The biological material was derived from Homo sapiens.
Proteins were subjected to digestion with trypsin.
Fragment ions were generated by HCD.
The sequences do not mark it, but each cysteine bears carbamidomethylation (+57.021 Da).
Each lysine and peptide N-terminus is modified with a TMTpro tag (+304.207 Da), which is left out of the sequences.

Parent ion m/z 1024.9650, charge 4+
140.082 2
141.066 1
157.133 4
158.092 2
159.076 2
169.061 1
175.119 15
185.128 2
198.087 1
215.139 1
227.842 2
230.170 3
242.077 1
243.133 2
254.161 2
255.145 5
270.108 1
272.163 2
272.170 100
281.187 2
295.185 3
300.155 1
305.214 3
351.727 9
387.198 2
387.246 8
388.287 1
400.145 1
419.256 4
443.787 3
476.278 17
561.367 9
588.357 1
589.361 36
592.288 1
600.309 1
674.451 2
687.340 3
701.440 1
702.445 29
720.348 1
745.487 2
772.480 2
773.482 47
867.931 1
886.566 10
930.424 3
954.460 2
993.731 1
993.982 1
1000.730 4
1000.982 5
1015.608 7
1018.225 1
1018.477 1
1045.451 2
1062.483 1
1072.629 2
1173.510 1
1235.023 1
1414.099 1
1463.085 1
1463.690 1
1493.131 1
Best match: NGILAIEGTGS(+79.97)DVDDDM(+15.99)SGDEKQDNESNVDPR
Confidence in the match: 0.40
Lower-ranked matches: NGILAIEGTGSDVDDDM(+15.99)S(+79.97)GDEKQDNESNVDPR, probability 0.35; NGILAIEGT(+79.97)GSDVDDDM(+15.99)SGDEKQDNESNVDPR, probability 0.20
The fragments leave the site open.
Protein's organism: Homo sapiens
Precursor neutral mass: 4095.831 Da
Ion assignments, assuming the first:
140.082 2 unknown
141.066 1 int(GT-H2O)
157.133 4 int(LA-CO)
158.092 2 y_1-NH3
159.076 2 int(GT)
169.061 1 unknown
175.119 15 y_1
185.128 2 int(LA)
198.087 1 unknown
215.139 1 int(IE-CO)
227.842 2 unknown
230.170 3 unknown
242.077 1 unknown
243.133 2 int(IE)
254.161 2 y_2-H2O
255.145 5 y_2-NH3
270.108 1 unknown
272.163 2 unknown
272.170 100 y_2
281.187 2 unknown
295.185 3 unknown
300.155 1 int(IEG)
305.214 3 whole tag
351.727 9 unknown
387.198 2 y_3
387.246 8 unknown
388.287 1 unknown
400.145 1 unknown
419.256 4 b_1
443.787 3 unknown
476.278 17 b_2
561.367 9 a_3
588.357 1 unknown
589.361 36 b_3
592.288 1 unknown
600.309 1 y_5
674.451 2 a_4
687.340 3 y_6
701.440 1 unknown
702.445 29 b_4
720.348 1 unknown
745.487 2 a_5
772.480 2 unknown
773.482 47 b_5
867.931 1 y_12++
886.566 10 b_6
930.424 3 y_8
954.460 2 unknown
993.731 1 unknown
993.982 1 unknown
1000.730 4 unknown
1000.982 5 unknown
1015.608 7 b_7
1018.225 1 unknown
1018.477 1 unknown
1045.451 2 y_9
1062.483 1 y_16-NH3++
1072.629 2 b_8
1173.510 1 y_10
1235.023 1 y_19-NH3++
1414.099 1 unknown
1463.085 1 unknown
1463.690 1 unknown
1493.131 1 unknown